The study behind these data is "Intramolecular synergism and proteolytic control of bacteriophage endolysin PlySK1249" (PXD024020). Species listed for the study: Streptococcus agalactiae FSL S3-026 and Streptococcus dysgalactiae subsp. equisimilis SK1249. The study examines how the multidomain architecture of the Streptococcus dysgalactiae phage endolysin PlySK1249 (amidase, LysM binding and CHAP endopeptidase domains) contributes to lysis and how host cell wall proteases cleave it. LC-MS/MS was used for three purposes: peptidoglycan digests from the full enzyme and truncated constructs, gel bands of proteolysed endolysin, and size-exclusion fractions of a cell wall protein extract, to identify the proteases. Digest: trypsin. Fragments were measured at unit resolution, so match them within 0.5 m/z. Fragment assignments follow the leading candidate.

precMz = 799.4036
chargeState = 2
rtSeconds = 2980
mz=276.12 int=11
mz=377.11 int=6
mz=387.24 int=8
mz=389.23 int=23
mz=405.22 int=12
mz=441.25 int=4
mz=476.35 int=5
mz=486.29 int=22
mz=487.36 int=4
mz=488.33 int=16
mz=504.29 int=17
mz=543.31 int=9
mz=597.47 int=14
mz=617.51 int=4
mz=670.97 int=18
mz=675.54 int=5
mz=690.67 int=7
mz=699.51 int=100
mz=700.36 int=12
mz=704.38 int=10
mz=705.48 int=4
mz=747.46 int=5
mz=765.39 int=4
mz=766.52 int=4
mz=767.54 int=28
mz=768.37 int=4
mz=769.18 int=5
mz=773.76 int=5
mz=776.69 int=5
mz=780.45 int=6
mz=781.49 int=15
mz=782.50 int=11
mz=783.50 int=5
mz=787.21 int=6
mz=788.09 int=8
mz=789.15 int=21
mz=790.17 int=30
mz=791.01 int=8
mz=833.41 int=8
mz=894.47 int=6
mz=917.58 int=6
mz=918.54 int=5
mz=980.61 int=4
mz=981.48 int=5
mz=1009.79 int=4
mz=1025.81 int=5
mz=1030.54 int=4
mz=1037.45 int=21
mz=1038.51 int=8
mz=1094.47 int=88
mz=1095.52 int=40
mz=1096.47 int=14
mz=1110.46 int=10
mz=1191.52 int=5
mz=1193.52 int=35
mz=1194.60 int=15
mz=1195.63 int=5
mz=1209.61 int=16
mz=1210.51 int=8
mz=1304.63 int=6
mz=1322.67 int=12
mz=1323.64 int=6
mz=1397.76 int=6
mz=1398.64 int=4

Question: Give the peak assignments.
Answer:
| m/z | ion |
|---|---|
| 276.12 | y2 +TR |
| 389.23 | y3 +I |
| 488.33 | y4 +V |
| 704.38 | y6 +SE |
| 833.41 | y7 +E |
| 1037.45 | y9 +GM(+15.99) |
| 1094.47 | y10 +G |
| 1193.52 | y11 +V |
| 597.47 | y11++ |
| 670.97 | y12++ +F |
| 1397.76 | y13 +G |
| 699.51 | y13++ |
| 405.22 | b4 |
| 504.29 | b5 +V |
| 765.39 | b8 +GGM(+15.99) |
| 894.47 | b9 +E |
| 981.48 | b10 +S |
| 1110.46 | b11 +E |
| 1209.61 | b12 +V |
| 387.24 | b4-H2O |
| 486.29 | b5-H2O |
| 543.31 | b6-H2O |
| 747.46 | b8-H2O |
| 1191.52 | b12-H2O |
| 1304.63 | b13-H2O |
| 377.11 | a4 |
| 476.35 | a5 |
| 1322.67 | b13 or y12-H2O |
| 790.17 | parent-H2O++ |
| 487.36 | b5-H2O iso1 |
| 705.48 | y6 iso1 |
| 1038.51 | y9 iso1 |
| 1095.52 | y10 iso1 |
| 1194.60 | y11 iso1 |
| 1210.51 | b12 iso1 |
| 1398.64 | y13 iso1 |

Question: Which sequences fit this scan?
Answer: TVGFVGGM(+15.99)ESEVITR [very high]